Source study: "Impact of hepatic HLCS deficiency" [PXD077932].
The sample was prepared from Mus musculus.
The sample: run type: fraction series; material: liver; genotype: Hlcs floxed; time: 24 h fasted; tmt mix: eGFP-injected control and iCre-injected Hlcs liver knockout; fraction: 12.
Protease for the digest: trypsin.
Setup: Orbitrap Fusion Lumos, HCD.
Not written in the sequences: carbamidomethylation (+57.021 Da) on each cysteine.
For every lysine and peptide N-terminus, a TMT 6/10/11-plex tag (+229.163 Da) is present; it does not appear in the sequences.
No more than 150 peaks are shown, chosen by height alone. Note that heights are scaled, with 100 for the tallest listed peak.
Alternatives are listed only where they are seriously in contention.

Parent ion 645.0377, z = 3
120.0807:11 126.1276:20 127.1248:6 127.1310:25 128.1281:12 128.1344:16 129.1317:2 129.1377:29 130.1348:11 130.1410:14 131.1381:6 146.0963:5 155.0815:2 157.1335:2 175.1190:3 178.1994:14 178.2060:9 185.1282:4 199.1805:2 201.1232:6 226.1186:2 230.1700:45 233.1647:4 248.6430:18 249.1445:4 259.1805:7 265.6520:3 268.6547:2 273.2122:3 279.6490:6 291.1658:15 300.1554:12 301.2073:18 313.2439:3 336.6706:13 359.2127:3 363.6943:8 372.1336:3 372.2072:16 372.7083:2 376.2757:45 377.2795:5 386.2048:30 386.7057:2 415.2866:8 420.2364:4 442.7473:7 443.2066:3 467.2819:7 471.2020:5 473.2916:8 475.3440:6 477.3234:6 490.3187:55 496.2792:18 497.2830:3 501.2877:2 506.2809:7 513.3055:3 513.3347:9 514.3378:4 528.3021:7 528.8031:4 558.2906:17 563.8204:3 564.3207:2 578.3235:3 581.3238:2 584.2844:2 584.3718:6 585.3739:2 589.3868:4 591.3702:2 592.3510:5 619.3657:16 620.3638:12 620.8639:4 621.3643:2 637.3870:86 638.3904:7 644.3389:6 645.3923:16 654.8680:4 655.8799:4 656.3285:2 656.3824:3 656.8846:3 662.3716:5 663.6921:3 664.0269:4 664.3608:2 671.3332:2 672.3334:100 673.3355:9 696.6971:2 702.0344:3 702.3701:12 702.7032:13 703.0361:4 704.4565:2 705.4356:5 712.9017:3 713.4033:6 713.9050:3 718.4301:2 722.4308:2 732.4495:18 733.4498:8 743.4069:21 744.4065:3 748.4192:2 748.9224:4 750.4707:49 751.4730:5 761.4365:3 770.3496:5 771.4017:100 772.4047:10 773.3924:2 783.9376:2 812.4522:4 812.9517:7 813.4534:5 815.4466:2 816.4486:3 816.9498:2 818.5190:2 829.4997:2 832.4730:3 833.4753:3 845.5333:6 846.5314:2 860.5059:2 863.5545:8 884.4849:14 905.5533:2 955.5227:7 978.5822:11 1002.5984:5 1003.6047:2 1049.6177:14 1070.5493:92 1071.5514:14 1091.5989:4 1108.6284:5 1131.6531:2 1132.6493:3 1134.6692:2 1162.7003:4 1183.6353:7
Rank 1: APCNVIADILFNK
Estimated confidence: 0.99
Molecular formula: C82[13C]8H147N19[15N]2O23S
Precursor error: +0.2 ppm
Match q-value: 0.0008
From protein: Cytochrome P450 2E1 (Cyp2e1, Q05421)
Location: 175-187
Organism: Mus musculus
Observed mass: 1932.091 Da
Peptide ends: one end was not made by the enzyme
Residues whose order the peaks leave open: P2-C3
What each peak is: 771.4017 b5; 672.3334 b4; 1070.5493 b8; 637.3870 y3; 490.3187 y2; 750.4707 y4; 230.1700 whole tag; 376.2757 y1; 129.1377 reporter; 127.1310 reporter; 743.4069 a5; 126.1276 reporter; 301.2073 b1; 558.2906 b3; 128.1344 reporter; 884.4849 b6; 1049.6177 y7; 130.1410 reporter; 1071.5514 b8 13C; 300.1554 internal IAD; 128.1281 reporter; 120.0807 immonium F; 130.1348 reporter; 978.5822 y6; 772.4047 b5 13C; 673.3355 b4 13C; 863.5545 y5; 473.2916 y2-NH3; 955.5227 b7; 638.3904 y3 13C; 1183.6353 b9; 131.1381 reporter; 644.3389 a4; 127.1248 reporter; 751.4730 y4 13C; 377.2795 y1 13C; 471.2020 internal PCNV; 1162.7003 y8; 185.1282 internal IA; 273.2122 a1; 372.1336 internal PCN; 744.4065 a5 13C; 129.1317 reporter; 157.1335 internal IA-CO; 584.2844 internal PCNVI